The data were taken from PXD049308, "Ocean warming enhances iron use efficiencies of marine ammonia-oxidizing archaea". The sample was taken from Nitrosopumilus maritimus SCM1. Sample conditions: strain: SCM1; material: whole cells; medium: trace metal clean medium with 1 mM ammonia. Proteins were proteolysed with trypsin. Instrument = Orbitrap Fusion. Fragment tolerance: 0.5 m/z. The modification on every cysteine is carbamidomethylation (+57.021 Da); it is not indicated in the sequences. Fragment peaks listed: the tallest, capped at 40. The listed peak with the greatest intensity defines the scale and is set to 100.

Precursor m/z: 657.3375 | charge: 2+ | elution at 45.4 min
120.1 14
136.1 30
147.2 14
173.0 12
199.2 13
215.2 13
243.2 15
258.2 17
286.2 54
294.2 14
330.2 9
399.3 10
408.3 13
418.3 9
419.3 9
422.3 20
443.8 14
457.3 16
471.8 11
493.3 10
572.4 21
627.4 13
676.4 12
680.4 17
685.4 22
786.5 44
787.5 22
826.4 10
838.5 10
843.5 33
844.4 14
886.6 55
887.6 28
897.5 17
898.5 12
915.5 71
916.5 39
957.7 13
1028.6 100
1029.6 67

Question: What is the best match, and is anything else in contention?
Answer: DGIIETLDYFK
Chance of being right: 0.99

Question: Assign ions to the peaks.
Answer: {"120.1": "imm(F)", "136.1": "imm(Y)", "147.2": "y1", "173.0": "b2", "258.2": "a3", "286.2": "b3", "294.2": "y2", "399.3": "b4", "457.3": "y3", "572.4": "y4", "685.4": "y5", "786.5": "y6", "787.5": "y6 13C", "897.5": "y7-H2O", "898.5": "y7-H2O 13C", "915.5": "y7", "916.5": "y7 13C", "1028.6": "y8", "1029.6": "y8 13C"}

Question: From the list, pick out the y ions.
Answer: y1, y2, y3, y4, y5, y6, y7 and y8.

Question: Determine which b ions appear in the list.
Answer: b2, b3 and b4.

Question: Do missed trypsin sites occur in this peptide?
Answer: The peptide contains none.